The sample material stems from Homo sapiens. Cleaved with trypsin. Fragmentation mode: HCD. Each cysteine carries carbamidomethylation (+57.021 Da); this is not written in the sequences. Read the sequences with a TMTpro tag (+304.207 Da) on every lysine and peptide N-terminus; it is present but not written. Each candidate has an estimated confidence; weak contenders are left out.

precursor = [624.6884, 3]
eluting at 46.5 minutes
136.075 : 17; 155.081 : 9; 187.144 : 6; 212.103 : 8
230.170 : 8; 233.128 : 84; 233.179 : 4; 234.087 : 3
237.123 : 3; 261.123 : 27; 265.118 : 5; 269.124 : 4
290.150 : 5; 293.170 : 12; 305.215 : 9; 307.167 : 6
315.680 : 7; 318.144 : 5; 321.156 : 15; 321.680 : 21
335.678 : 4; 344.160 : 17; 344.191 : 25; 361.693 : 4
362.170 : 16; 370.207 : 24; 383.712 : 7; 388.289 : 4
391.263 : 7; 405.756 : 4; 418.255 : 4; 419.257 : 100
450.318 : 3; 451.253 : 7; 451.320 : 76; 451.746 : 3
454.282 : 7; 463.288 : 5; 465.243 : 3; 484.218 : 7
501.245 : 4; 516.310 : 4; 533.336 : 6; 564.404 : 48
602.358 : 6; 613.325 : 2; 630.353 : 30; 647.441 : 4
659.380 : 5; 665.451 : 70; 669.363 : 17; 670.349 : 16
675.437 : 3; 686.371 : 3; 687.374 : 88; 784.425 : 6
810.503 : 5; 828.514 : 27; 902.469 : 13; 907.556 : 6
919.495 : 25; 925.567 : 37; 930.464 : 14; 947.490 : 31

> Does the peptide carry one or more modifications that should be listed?
No modification to report.

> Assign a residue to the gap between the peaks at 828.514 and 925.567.
The gap equals 97.053 and corresponds to proline (P), which has a residue mass of 97.053.

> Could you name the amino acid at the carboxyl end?
K, lysine.

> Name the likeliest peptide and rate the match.
NPNGPYPYTLK (confidence 0.99)

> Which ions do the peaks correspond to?
136.075 is immonium Y; 155.081 is internal GP; 212.103 is internal PN; 233.128 is internal PY-CO; 237.123 is internal YT-CO; 261.123 is internal PY; 265.118 is internal YT; 269.124 is internal PNG; 305.215 is cleaved tag; 318.144 is internal GPY; 344.160 is internal PYT-H2O; 362.170 is internal PYT; 391.263 is a1+; 405.756 is y4-H2O++; 419.257 is b1+; 451.320 is y1+; 454.282 is y5-H2O++; 463.288 is y5++; 516.310 is b2+; 564.404 is y2+; 602.358 is a3+; 613.325 is b3-NH3+; 630.353 is b3+; 647.441 is y3-H2O+; 659.380 is a4+; 665.451 is y3+; 669.363 is b4-H2O+; 670.349 is b4-NH3+; 687.374 is b4+; 784.425 is b5+; 810.503 is y4-H2O+; 828.514 is y4+; 907.556 is y5-H2O+; 919.495 is a6+; 925.567 is y5+; 930.464 is b6-NH3+; 947.490 is b6+

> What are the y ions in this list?
y1, y2, y3, y4 and y5.